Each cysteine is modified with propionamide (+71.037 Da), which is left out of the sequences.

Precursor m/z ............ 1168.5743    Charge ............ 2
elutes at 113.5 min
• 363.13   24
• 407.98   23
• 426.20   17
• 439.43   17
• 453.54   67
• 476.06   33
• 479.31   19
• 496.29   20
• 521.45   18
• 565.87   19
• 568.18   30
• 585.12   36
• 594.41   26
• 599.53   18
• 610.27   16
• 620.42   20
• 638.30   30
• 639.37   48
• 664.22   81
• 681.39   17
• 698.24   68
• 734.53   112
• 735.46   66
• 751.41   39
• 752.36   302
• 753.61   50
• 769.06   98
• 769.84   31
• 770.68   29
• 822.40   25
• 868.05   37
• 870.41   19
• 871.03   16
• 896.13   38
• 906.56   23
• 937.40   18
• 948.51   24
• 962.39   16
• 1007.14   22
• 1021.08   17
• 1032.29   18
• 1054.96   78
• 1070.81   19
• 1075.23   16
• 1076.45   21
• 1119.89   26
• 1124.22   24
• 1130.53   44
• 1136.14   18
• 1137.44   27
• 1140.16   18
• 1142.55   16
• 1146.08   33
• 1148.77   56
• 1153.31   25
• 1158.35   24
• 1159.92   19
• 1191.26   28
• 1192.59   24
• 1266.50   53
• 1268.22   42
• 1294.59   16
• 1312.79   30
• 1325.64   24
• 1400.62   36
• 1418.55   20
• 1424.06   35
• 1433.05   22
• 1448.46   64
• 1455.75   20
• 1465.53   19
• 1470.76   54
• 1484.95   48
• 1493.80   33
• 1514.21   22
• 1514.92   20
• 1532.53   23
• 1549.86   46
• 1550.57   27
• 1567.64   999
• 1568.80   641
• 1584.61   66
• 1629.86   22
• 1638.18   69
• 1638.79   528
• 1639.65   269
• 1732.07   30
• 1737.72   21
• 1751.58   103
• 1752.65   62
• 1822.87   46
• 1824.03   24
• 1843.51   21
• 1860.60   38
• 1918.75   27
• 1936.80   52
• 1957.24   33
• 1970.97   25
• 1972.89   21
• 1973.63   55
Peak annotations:
  363.13 y3
  476.06 y4
  496.29 b5-H2O
  568.18 b6-NH3
  585.12 b6
  698.24 b7
  751.41 b8-H2O
  752.36 b8-NH3
  769.06 b8
  822.40 y8
  937.40 y9
  1054.96 y21²⁺
  1153.31 y11
  1266.50 y12
  1294.59 b13-H2O
  1550.57 y15-NH3
  1567.64 y15
  1568.80 y15 isotope
  1638.79 y16
  1639.65 y16 isotope
  1751.58 y17
  1752.65 y17 isotope
  1822.87 y18
  1824.03 y18 isotope
  1860.60 b19
  1918.75 y19-H2O
  1936.80 y19
Shortlist: {"NITANAIAPGFIESDMSGALSEK": "98%"}
Modifications: none
Chemical formula: C100H162N26O36S
Calculated mass: 2335.1366 Da
Precursor error: -1.1 ppm
Intensity explained: 62%
Taxon: Eubacterium maltosivorans
Order not shown by the fragments: N1-I2, T3-A4, P9-F11, E13-S14, M16-A19, S21-K23

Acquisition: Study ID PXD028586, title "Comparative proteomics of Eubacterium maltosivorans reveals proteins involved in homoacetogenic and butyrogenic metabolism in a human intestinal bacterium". The sample originates from Eubacterium maltosivorans. Conditions of this sample: material: cells; time: late exponential phase. Proteolysis was carried out with trypsin. Acquisition: CID on LTQ Orbitrap. The fragment scans are low resolution (about ±0.5 m/z).